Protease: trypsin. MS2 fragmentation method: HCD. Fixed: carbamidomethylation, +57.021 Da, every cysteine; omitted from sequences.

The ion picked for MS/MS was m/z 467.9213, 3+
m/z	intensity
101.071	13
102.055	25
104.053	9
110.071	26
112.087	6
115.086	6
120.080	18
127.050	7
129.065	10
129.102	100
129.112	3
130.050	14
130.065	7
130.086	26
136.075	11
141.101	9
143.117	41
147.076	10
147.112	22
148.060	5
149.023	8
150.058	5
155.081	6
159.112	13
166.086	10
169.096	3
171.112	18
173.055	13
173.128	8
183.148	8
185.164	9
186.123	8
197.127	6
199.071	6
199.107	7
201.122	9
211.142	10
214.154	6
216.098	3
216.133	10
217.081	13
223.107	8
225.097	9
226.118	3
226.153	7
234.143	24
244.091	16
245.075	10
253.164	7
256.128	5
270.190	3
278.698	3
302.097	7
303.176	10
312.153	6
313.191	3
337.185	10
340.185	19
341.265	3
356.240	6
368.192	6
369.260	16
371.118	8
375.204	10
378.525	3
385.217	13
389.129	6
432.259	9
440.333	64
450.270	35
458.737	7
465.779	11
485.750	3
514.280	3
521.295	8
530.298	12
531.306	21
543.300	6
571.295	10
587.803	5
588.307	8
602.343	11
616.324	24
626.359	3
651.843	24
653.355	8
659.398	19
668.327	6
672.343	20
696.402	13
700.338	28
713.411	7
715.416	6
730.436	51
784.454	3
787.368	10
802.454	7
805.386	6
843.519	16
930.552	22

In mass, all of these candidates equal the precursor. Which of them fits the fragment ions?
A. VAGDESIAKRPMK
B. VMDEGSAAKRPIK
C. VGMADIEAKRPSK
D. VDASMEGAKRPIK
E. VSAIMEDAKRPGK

VAGDESIAKRPMK, candidate A.

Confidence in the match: 99%
Fragment annotation: 129.102 [y1-H2O] | 730.436 [y6] | 143.117 [a2] | 130.086 [y1-NH3] | 102.055 [immonium E] | 651.843 [y12++] | 616.324 [y11++] | 930.552 [y8] | 147.112 [y1] | 531.306 [y4] | 659.398 [y5] | 171.112 [b2] | 244.091 [int AGD] | 843.519 [y7] | 530.298 [y9++] | 465.779 [y8++] | 375.204 [y3] | 104.053 [immonium M] | 521.295 [y9-H2O++] | 713.411 [y6-NH3] | 302.097 [int GDE] | 356.240 [int AKR] | 389.129 [int GDES] | 112.087 [immonium R-NH3] | 129.112 [immonium R] | 514.280 [b10++]